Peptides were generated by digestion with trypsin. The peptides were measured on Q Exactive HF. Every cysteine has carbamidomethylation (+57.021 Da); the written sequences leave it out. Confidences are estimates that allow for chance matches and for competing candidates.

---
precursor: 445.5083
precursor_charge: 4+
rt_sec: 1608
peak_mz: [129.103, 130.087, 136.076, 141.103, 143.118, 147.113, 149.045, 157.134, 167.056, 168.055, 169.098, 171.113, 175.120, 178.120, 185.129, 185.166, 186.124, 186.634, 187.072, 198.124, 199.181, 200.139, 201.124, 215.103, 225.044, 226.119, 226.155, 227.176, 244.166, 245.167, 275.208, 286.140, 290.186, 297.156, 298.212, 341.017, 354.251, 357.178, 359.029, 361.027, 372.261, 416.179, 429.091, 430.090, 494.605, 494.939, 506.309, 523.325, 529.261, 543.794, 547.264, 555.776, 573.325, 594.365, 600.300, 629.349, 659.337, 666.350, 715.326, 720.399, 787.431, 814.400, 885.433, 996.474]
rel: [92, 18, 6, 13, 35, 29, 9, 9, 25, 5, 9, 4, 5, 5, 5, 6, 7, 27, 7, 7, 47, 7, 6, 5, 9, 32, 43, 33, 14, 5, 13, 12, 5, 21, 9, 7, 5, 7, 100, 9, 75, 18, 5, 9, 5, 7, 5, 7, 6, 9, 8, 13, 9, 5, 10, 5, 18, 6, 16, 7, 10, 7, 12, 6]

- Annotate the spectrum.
  147.113 y1, 275.208 y2, 372.261 y3, 186.634 y3 2+, 659.337 y6, 787.431 y7, 543.794 y10 2+, 494.605 y14 3+, 227.176 b2, 298.212 b3, 523.325 b5, 594.365 b6, 129.103 y1-H2O, 130.087 y1-NH3, 354.251 y3-H2O, 178.120 y3-NH3 2+, 199.181 a2, 286.140 AVD internal, 297.156 APQ internal, 357.178 AVDA internal, 416.179 KGDD internal, 494.939 y14 3+ isotope

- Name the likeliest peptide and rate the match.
  - ILAPQAVDALKGDDPKK (prob. 0.99)

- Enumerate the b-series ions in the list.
  b2, b3, b5 and b6.